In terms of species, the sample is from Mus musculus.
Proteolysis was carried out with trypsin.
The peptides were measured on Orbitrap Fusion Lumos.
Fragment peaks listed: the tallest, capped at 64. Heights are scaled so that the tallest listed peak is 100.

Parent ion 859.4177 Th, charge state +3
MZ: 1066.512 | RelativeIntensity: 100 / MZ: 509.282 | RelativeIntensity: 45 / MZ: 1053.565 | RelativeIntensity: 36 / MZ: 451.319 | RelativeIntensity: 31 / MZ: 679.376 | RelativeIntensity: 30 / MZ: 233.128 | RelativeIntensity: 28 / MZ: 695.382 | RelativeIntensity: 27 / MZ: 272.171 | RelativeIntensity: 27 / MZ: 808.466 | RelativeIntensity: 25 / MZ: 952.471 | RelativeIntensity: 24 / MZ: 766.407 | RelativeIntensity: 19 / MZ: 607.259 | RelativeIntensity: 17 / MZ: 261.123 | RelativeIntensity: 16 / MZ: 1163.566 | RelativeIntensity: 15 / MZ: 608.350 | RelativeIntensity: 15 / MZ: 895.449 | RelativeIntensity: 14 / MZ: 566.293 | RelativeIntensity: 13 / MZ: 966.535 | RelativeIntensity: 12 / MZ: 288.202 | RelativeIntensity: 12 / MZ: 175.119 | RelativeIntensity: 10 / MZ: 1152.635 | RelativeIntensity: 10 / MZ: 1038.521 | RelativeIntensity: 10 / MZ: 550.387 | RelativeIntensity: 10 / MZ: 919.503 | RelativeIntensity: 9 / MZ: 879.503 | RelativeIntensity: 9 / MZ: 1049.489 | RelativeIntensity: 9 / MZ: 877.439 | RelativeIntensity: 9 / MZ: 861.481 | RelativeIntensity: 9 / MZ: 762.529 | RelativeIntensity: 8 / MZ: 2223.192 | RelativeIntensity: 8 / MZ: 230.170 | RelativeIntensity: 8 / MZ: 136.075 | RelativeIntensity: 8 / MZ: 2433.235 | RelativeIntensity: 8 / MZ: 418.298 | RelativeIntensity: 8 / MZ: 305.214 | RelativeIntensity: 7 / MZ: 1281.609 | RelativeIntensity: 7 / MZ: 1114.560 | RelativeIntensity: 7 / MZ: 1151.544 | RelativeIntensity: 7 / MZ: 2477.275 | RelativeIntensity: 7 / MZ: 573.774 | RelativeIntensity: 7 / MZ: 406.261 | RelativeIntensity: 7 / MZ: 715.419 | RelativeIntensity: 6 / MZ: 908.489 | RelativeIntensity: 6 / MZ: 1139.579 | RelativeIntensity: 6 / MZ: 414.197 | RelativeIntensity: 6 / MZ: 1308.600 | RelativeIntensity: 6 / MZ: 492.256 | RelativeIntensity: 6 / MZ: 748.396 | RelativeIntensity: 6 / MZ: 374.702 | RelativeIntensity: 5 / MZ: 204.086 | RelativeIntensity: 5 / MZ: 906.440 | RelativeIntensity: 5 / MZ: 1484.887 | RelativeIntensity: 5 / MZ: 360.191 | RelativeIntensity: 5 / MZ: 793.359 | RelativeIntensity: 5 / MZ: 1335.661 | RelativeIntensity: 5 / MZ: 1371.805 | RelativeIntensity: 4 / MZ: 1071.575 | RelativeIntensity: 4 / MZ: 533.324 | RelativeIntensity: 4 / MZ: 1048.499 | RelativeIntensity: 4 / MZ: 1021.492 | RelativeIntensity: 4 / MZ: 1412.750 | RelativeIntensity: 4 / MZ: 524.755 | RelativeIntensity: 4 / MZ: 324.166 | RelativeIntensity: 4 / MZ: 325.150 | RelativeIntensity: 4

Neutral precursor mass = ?
With 1.00728 as the proton mass, (m/z − 1.00728) × 3 = 2575.231 Da.

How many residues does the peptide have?
Residues: 21.

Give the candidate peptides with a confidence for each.
#1 (+304.21)-TC(+57.02)LSEGNPYVSSALSVPAS(+79.97)PR (secure, 99%)

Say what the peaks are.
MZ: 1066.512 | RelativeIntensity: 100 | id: b7 / MZ: 509.282 | RelativeIntensity: 45 | id: y5-H3PO4 / MZ: 1053.565 | RelativeIntensity: 36 | id: y11-H3PO4 / MZ: 451.319 | RelativeIntensity: 31 | id: unassigned / MZ: 679.376 | RelativeIntensity: 30 | id: b3 / MZ: 233.128 | RelativeIntensity: 28 | id: internal PY-CO / MZ: 695.382 | RelativeIntensity: 27 | id: y7-H3PO4 / MZ: 272.171 | RelativeIntensity: 27 | id: y2 / MZ: 808.466 | RelativeIntensity: 25 | id: y8-H3PO4 / MZ: 952.471 | RelativeIntensity: 24 | id: b6 / MZ: 766.407 | RelativeIntensity: 19 | id: b4 / MZ: 607.259 | RelativeIntensity: 17 | id: y5 / MZ: 261.123 | RelativeIntensity: 16 | id: internal PY / MZ: 1163.566 | RelativeIntensity: 15 | id: b8 / MZ: 608.350 | RelativeIntensity: 15 | id: y6-H3PO4 / MZ: 895.449 | RelativeIntensity: 14 | id: b5 / MZ: 566.293 | RelativeIntensity: 13 | id: b2 / MZ: 966.535 | RelativeIntensity: 12 | id: y10-H3PO4 / MZ: 288.202 | RelativeIntensity: 12 | id: unassigned / MZ: 175.119 | RelativeIntensity: 10 | id: y1 / MZ: 1152.635 | RelativeIntensity: 10 | id: y12-H3PO4 / MZ: 1038.521 | RelativeIntensity: 10 | id: a7 / MZ: 550.387 | RelativeIntensity: 10 | id: unassigned / MZ: 919.503 | RelativeIntensity: 9 | id: unassigned / MZ: 879.503 | RelativeIntensity: 9 | id: y9-H3PO4 / MZ: 1049.489 | RelativeIntensity: 9 | id: b7-NH3 / MZ: 877.439 | RelativeIntensity: 9 | id: b5-H2O / MZ: 861.481 | RelativeIntensity: 9 | id: unassigned / MZ: 762.529 | RelativeIntensity: 8 | id: unassigned / MZ: 2223.192 | RelativeIntensity: 8 | id: unassigned / MZ: 230.170 | RelativeIntensity: 8 | id: unassigned / MZ: 136.075 | RelativeIntensity: 8 | id: immonium Y / MZ: 2433.235 | RelativeIntensity: 8 | id: unassigned / MZ: 418.298 | RelativeIntensity: 8 | id: unassigned / MZ: 305.214 | RelativeIntensity: 7 | id: whole tag / MZ: 1281.609 | RelativeIntensity: 7 | id: unassigned / MZ: 1114.560 | RelativeIntensity: 7 | id: unassigned / MZ: 1151.544 | RelativeIntensity: 7 | id: y11 / MZ: 2477.275 | RelativeIntensity: 7 | id: unassigned / MZ: 573.774 | RelativeIntensity: 7 | id: unassigned / MZ: 406.261 | RelativeIntensity: 7 | id: b1 / MZ: 715.419 | RelativeIntensity: 6 | id: unassigned / MZ: 908.489 | RelativeIntensity: 6 | id: unassigned / MZ: 1139.579 | RelativeIntensity: 6 | id: unassigned / MZ: 414.197 | RelativeIntensity: 6 | id: unassigned / MZ: 1308.600 | RelativeIntensity: 6 | id: unassigned / MZ: 492.256 | RelativeIntensity: 6 | id: unassigned / MZ: 748.396 | RelativeIntensity: 6 | id: b4-H2O / MZ: 374.702 | RelativeIntensity: 5 | id: unassigned / MZ: 204.086 | RelativeIntensity: 5 | id: unassigned / MZ: 906.440 | RelativeIntensity: 5 | id: y8 / MZ: 1484.887 | RelativeIntensity: 5 | id: unassigned / MZ: 360.191 | RelativeIntensity: 5 | id: internal PYV / MZ: 793.359 | RelativeIntensity: 5 | id: y7 / MZ: 1335.661 | RelativeIntensity: 5 | id: unassigned / MZ: 1371.805 | RelativeIntensity: 4 | id: unassigned / MZ: 1071.575 | RelativeIntensity: 4 | id: unassigned / MZ: 533.324 | RelativeIntensity: 4 | id: unassigned / MZ: 1048.499 | RelativeIntensity: 4 | id: b7-H2O / MZ: 1021.492 | RelativeIntensity: 4 | id: unassigned / MZ: 1412.750 | RelativeIntensity: 4 | id: y14-H3PO4 / MZ: 524.755 | RelativeIntensity: 4 | id: unassigned / MZ: 324.166 | RelativeIntensity: 4 | id: unassigned / MZ: 325.150 | RelativeIntensity: 4 | id: unassigned